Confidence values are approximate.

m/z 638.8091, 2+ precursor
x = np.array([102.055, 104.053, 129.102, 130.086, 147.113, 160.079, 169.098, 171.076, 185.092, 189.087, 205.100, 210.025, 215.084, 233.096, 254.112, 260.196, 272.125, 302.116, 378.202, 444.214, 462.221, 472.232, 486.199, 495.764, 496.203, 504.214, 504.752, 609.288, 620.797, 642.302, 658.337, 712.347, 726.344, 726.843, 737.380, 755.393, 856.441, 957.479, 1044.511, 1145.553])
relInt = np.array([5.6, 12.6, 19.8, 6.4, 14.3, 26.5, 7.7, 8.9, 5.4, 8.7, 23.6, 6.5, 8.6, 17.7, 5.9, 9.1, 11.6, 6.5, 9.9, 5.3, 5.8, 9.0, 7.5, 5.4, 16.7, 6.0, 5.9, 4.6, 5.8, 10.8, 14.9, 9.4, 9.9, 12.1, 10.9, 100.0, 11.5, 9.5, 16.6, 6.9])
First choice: MTSTTPPGEDIK
Probability correct: 99%
Theoretical neutral mass: 1275.6017 Da | Share of listed intensity explained: 70% | Bonds covered: 8 of 11 | Precursor neutral mass: 1275.604 Da
Fragment matches:
755.393	y7
205.100	a2
129.102	y1-18
233.096	b2
496.203	internal PPGED
1044.511	y10
658.337	y6
147.113	y1
104.053	imm. M
856.441	y8
737.380	y7-18
378.202	y7^2
957.479	y9
260.196	y2
171.076	internal TS-18
189.087	internal TS
215.084	b2-18
1145.553	y11
302.116	b3-18
130.086	y1-17
504.214	b5-18
102.055	imm. E
609.288	internal PPGEDI

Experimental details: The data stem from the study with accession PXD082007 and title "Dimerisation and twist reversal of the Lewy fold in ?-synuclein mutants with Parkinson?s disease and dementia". The biological material was derived from Homo sapiens. Experimental condition: material: brain; extract: sarkosyl-insoluble fraction; method: label-free LC-MS/MS, Q Exactive Plus. Digestion enzyme: trypsin. Fragmentation technique: HCD.